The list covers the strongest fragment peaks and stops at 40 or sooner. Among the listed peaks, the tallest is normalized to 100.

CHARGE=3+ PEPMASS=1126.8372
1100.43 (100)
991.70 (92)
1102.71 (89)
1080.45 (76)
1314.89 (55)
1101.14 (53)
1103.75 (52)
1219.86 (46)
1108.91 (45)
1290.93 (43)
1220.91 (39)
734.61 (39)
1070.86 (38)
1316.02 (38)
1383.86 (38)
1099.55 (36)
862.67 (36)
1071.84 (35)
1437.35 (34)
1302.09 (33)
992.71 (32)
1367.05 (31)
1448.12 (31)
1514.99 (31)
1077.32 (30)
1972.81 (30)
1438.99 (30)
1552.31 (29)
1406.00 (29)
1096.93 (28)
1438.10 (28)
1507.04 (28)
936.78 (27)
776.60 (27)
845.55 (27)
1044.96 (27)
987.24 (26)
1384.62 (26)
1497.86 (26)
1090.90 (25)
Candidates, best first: none found
Precursor neutral mass: 3377.490 Da

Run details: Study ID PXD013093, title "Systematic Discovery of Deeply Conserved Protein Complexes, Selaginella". Derived from Selaginella moellendorffii. Proteins were cut into peptides with trypsin. Source instrument: Orbitrap Fusion Lumos. The fragment scans are low resolution (about ±0.5 m/z).